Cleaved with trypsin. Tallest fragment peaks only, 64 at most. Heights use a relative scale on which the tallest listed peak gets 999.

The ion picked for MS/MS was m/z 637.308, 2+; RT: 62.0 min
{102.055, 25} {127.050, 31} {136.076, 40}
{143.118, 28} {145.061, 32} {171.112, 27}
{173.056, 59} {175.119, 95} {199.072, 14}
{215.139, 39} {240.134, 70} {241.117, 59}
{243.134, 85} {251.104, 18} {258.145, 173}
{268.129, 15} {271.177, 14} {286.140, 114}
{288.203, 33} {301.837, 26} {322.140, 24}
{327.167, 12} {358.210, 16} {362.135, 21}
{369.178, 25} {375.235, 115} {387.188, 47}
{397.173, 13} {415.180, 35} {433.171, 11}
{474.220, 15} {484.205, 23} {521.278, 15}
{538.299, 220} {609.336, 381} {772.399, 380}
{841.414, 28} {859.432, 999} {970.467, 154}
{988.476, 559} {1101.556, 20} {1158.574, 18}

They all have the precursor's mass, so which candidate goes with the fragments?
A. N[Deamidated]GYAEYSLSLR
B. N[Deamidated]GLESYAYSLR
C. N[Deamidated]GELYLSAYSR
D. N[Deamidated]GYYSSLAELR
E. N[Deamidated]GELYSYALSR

Result: B, N[Deamidated]GLESYAYSLR.

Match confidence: 0.99
Assigned peaks: immonium E 102.055, immonium Y 136.076, internal GL-CO 143.118, a2+ 145.061, internal GL 171.112, b2+ 173.056, y1+ 175.119, internal LE-CO 215.139, internal LE 243.134, internal SY 251.104, a3+ 258.145, b3-H2O+ 268.129, y2-NH3+ 271.177, b3+ 286.140, y2+ 288.203, internal SYA 322.140, y3-NH3+ 358.210, y3+ 375.235, a4+ 387.188, b4-H2O+ 397.173, b4+ 415.180, b5-H2O+ 484.205, y4+ 538.299, y5+ 609.336, y6+ 772.399, y7-H2O+ 841.414, y7+ 859.432, y8-H2O+ 970.467, y8+ 988.476, y9+ 1101.556, y10+ 1158.574